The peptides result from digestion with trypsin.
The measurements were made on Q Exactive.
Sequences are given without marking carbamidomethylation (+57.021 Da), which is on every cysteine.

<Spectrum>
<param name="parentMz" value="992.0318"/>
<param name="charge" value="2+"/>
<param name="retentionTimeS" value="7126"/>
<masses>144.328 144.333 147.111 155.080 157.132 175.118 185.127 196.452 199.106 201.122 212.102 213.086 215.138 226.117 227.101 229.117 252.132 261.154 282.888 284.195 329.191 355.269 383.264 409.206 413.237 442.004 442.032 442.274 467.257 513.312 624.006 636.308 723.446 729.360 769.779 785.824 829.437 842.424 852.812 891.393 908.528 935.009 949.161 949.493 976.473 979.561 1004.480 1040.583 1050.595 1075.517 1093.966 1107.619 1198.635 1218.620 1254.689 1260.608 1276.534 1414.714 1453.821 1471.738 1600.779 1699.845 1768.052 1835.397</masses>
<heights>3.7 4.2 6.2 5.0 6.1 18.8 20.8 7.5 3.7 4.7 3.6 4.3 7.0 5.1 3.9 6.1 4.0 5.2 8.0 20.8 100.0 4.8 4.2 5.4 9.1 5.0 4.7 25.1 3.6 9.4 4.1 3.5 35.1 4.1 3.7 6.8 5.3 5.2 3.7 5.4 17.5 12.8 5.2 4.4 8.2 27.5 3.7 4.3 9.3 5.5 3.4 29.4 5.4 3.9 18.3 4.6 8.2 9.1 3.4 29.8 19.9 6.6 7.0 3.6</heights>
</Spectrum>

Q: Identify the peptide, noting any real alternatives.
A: IAVVEGCFGAAGQPLAIPGR
Probability: 0.99

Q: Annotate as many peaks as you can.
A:
* 329.191 = y3
* 723.446 = y7
* 1471.738 = y15
* 1107.619 = y12
* 979.561 = y10
* 442.274 = y4
* 185.127 = b2
* 284.195 = b3
* 1600.779 = y16
* 175.118 = y1
* 1254.689 = y13
* 908.528 = y9
* 513.312 = y5
* 1050.595 = y11
* 1414.714 = y14
* 1699.845 = y17
* 229.117 = int(VE)
* 157.132 = a2
* 1075.517 = b11
* 226.117 = int(QP)
* 155.080 = int(PG)
* 355.269 = a4
* 201.122 = int(VE-CO)
* 383.264 = b4
* 729.360 = b7
* 1004.480 = b10

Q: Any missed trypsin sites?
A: It has none.

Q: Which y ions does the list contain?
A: y1, y3, y4, y5, y7, y9, y10, y11, y12, y13, y14, y15, y16 and y17.

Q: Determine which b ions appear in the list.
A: b2, b3, b4, b7, b10 and b11.

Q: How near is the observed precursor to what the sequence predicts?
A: Using the theoretical m/z of 992.0277, one obtains an error of +4.2 ppm.